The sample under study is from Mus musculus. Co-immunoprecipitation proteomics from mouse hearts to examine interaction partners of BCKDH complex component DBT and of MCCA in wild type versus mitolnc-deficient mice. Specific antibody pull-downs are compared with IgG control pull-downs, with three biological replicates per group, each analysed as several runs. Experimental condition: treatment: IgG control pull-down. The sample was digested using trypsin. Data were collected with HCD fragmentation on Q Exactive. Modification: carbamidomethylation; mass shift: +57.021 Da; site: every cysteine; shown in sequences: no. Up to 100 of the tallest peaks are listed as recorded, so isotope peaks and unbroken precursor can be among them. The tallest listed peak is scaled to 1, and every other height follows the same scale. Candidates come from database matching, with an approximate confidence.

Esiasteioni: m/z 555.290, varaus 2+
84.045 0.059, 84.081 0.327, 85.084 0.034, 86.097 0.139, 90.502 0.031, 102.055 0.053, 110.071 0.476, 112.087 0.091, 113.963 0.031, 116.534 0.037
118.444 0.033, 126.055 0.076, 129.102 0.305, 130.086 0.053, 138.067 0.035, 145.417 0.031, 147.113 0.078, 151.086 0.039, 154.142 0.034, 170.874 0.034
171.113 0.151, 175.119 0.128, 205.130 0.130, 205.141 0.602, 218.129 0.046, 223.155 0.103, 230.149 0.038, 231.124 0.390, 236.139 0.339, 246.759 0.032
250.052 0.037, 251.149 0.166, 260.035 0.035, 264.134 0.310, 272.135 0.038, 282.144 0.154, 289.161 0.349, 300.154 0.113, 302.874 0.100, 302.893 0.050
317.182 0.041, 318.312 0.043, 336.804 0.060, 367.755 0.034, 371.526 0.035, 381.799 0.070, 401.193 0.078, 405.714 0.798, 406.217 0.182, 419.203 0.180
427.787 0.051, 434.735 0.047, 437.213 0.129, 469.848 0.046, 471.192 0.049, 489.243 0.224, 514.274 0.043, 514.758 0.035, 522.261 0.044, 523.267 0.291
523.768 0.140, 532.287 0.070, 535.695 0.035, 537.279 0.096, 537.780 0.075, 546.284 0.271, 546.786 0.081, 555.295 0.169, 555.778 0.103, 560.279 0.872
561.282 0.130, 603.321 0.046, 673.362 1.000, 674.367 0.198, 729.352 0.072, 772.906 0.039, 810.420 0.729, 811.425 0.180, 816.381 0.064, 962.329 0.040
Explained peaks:
y6+	673.362
y5+	560.279
y7++	405.714
y7+	810.420
immonium H	110.071
y2+	289.161
p-H2O++	546.284
y4+	489.243
y6+ iso1	674.367
y7++ iso1	406.217
b3-H2O+	419.203
y7+ iso1	811.425
int. HL	251.149
b2-H2O+	282.144
immonium L/I	86.097
y5+ iso1	561.282
b3+	437.213
y1+	175.119
b2+	300.154
int. HL-CO	223.155
immonium R-NH3	112.087
p-H2O++ iso1	546.786
b4-H2O+	532.287
immonium E-H2O	84.045
a1+	102.055
b5-H2O+	603.321
y2-NH3+	272.135
Interpretation: EK[Acetyl]HLAAENR
Confidence: very likely, 90%
Not ruled out: [Acetyl]-EKHLAAENR [long shot, 10%]
Chemical formula: C46H76N16O16
Monoisotopic mass: 1108.5625 Da
Intensity explained: 57%
From protein: Myosin-9 (Myh9, Q8VDD5)
Protein positions: 859-867
Protein's organism: Mus musculus
Observed mass: 1108.565 Da
Order taken from the database: E1-K2, A6-E7